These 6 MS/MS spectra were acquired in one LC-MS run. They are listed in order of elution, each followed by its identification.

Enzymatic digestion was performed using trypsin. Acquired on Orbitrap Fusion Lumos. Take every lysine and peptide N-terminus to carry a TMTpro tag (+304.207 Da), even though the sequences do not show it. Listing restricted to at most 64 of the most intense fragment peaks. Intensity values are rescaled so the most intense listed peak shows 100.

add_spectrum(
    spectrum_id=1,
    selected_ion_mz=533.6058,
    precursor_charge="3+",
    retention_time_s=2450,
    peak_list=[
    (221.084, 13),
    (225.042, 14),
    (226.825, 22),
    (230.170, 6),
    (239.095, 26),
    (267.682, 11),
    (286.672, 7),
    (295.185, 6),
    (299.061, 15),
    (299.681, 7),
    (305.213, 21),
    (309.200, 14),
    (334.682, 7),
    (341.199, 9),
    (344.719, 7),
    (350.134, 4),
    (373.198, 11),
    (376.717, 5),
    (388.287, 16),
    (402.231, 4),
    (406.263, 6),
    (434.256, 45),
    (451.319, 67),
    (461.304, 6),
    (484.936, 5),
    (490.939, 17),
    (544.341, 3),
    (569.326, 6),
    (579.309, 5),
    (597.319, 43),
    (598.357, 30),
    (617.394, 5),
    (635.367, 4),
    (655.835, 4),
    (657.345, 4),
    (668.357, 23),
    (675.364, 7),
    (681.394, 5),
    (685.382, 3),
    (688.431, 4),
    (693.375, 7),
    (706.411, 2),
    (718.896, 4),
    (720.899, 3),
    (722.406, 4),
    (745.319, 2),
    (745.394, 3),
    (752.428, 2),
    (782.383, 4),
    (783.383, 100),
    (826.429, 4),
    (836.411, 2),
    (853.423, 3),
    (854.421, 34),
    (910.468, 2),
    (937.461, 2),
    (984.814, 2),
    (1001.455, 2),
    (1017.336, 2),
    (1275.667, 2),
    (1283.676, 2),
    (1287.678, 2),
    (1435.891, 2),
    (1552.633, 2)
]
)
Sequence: EYADAM[+15.9949]M[+15.9949]K - 0.99
Modifications: oxidation on M6 and oxidation on M7
Mass error: -1.3 ppm
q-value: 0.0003
Order taken from the database: none
Ions assigned:
m/z 267.682: y2-CH4SO++
m/z 299.681: y2++
m/z 305.213: whole tag
m/z 341.199: y3-CH4SO++
m/z 350.134: int(YAD)
m/z 373.198: y3++
m/z 406.263: a1+
m/z 434.256: b1+
m/z 451.319: y1+
m/z 569.326: a2+
m/z 579.309: b2-H2O+
m/z 597.319: b2+
m/z 598.357: y2+
m/z 668.357: b3+
m/z 681.394: y3-CH4SO+
m/z 745.394: y3+
m/z 752.428: y4-CH4SO+
m/z 783.383: b4+
m/z 826.429: a5+
m/z 836.411: b5-H2O+
m/z 854.421: b5+
m/z 937.461: b6-CH4SO+
m/z 1001.455: b6+

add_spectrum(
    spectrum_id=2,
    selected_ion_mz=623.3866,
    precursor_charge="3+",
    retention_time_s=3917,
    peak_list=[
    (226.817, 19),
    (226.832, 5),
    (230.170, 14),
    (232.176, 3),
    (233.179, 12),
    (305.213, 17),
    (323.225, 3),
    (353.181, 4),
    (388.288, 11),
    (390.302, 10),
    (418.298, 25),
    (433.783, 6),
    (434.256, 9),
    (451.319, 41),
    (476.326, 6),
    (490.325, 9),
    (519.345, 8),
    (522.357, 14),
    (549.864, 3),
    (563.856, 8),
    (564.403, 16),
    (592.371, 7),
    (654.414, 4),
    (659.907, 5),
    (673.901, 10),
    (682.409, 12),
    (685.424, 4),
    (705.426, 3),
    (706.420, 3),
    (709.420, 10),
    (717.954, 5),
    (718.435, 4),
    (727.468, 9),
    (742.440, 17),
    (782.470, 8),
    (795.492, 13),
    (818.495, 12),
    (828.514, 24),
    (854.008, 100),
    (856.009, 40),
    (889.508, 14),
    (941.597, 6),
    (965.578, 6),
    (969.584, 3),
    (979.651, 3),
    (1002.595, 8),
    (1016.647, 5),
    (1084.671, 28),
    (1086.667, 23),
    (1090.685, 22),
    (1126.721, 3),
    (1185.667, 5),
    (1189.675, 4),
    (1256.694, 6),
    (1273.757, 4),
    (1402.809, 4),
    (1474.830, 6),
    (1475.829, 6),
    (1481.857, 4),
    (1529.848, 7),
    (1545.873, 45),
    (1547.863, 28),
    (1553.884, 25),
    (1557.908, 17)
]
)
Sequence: EKLFGYAK - 0.99
Modifications: only the fixed ones
Mass error: -0.5 ppm
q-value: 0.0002
Order taken from the database: none
Ions assigned:
m/z 305.213: whole tag
m/z 433.783: b2++
m/z 434.256: b1+
m/z 451.319: y1+
m/z 490.325: b3++
m/z 522.357: y2+
m/z 563.856: b4++
m/z 592.371: b5++
m/z 673.901: b6++
m/z 685.424: y3+
m/z 709.420: b7++
m/z 717.954: y7++
m/z 742.440: y4+
m/z 889.508: y5+
m/z 979.651: b3+
m/z 1002.595: y6+
m/z 1126.721: b4+

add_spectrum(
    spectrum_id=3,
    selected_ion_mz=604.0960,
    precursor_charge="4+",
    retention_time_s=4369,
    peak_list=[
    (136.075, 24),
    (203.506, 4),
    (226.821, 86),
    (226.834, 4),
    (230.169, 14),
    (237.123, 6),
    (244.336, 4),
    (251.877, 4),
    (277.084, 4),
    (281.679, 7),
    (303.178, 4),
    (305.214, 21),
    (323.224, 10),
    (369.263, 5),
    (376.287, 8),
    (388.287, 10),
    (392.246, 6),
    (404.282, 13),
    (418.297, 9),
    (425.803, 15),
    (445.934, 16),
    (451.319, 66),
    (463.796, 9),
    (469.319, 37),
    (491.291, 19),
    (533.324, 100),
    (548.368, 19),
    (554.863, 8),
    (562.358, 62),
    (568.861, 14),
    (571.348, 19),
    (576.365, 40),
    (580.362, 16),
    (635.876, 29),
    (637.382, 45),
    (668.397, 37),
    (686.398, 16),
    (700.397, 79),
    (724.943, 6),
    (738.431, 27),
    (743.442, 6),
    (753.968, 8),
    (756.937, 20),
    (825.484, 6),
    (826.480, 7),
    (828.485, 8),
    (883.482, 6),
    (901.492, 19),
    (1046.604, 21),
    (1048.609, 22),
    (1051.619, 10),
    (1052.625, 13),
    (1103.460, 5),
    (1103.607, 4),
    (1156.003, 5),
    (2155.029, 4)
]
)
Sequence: KISWM[+15.9949]EIYTGEK - 0.99
Modifications: oxidation on M5
Mass error: +0.2 ppm
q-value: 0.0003
Order taken from the database: none
Ions assigned:
m/z 136.075: Imm-Y
m/z 277.084: int(M[+15.9949]E)
m/z 281.679: y2-H2O++
m/z 305.214: whole tag
m/z 369.263: b1++
m/z 425.803: b2++
m/z 451.319: y1+
m/z 469.319: b3++
m/z 562.358: b4++
m/z 580.362: y2+
m/z 635.876: b5++
m/z 637.382: y3+
m/z 700.397: b6++
m/z 738.431: y4+
m/z 756.937: b7++
m/z 883.482: y5-H2O+
m/z 901.492: y5+

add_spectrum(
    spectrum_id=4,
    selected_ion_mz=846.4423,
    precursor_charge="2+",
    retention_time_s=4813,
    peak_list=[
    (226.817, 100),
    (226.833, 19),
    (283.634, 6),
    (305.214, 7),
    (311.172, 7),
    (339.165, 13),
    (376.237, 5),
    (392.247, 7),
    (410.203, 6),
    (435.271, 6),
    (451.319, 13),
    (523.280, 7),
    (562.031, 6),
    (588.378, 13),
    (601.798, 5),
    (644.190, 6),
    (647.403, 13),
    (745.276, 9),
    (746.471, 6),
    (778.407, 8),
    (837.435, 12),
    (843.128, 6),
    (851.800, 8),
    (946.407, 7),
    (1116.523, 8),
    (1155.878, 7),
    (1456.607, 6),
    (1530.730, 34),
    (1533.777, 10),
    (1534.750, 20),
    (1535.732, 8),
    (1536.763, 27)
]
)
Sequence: SLAAVSSMTMFSR - 0.90
Modifications: only the fixed ones
Mass error: -0.4 ppm
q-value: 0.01
Order taken from the database: L2-A3, S6-R13
Ions assigned:
m/z 305.214: whole tag
m/z 392.247: b1+
m/z 647.403: b4+
m/z 746.471: b5+
m/z 837.435: parent-H2O++
m/z 946.407: y8+
m/z 1116.523: y10+

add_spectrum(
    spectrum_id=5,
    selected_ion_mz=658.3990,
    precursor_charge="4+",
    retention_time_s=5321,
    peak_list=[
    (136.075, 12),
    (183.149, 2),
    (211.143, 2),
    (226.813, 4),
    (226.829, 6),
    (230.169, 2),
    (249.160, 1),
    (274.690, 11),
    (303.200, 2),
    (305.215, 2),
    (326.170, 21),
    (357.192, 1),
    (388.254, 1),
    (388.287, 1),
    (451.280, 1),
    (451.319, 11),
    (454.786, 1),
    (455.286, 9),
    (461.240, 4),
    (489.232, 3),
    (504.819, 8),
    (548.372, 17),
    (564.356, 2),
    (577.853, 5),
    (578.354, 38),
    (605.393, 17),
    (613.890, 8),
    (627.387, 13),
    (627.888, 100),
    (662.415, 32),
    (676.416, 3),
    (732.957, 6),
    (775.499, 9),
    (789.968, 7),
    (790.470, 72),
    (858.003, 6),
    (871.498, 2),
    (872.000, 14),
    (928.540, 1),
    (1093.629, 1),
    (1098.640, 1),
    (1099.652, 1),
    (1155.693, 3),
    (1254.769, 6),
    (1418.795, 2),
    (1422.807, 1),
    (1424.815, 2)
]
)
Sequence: GKDVFVPIDYIIGGPK - 0.99
Modifications: only the fixed ones
Mass error: +0.2 ppm
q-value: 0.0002
Order taken from the database: G1-D3
Ions assigned:
m/z 136.075: Imm-Y
m/z 183.149: int(PI-CO)
m/z 211.143: int(PI)
m/z 274.690: y2++
m/z 303.200: y3++
m/z 305.215: whole tag
m/z 326.170: int(PID)
m/z 388.254: y5++
m/z 451.319: y1+
m/z 455.286: b3++
m/z 461.240: int(DVFV)
m/z 489.232: int(PIDY)
m/z 504.819: b4++
m/z 548.372: y2+
m/z 578.354: b5++
m/z 605.393: y3+
m/z 627.888: b6++
m/z 662.415: y4+
m/z 676.416: b7++
m/z 732.957: b8++
m/z 775.499: y5+
m/z 790.470: b9++
m/z 872.000: b10++
m/z 928.540: b11++
m/z 1155.693: b5+
m/z 1254.769: b6+

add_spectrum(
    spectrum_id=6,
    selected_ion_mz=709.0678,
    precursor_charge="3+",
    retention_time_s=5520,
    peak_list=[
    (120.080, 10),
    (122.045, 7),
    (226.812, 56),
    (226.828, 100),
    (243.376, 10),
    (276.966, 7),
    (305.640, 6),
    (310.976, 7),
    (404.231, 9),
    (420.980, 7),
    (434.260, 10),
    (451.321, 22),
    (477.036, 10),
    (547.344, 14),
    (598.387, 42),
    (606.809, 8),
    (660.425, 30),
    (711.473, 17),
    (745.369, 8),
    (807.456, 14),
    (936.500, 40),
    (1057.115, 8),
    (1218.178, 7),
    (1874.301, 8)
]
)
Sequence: EILM[+15.9949]EPSFFLFK - 0.99
Modifications: oxidation on M4
Mass error: -0.5 ppm
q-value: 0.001
Order taken from the database: P6-F9
Ions assigned:
m/z 120.080: Imm-F
m/z 434.260: b1+
m/z 451.321: y1+
m/z 547.344: b2+
m/z 598.387: y2+
m/z 660.425: b3+
m/z 711.473: y3+
m/z 807.456: b4+
m/z 936.500: b5+